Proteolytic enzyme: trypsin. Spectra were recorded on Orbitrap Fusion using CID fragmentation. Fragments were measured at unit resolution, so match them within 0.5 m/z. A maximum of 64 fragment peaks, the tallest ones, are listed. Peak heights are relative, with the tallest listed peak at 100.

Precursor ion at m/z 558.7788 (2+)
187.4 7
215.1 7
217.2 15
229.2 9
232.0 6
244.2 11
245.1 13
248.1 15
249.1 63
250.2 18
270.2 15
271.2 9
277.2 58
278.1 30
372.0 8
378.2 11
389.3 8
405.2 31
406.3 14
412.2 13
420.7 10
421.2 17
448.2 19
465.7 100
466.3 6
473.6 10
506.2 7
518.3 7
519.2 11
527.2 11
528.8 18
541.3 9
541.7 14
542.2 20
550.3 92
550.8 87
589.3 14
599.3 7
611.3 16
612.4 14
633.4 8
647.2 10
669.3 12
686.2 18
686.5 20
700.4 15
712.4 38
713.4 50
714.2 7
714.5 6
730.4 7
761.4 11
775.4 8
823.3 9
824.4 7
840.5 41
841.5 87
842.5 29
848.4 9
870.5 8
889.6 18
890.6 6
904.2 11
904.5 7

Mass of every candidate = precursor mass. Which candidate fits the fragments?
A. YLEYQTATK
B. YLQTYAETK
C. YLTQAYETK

YLQTYAETK (B). For the b and y ions, the match counts are 5 for A, 10 for B and 8 for C.

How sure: confident
Explained peaks: y2 (248.1), a2 (249.1), b2 (277.2), b3 (405.2), y7²⁺ (420.7), y4 (448.2), b4 (506.2), y5 (611.3), b5 (669.3), y6 (712.4), y7 (840.5)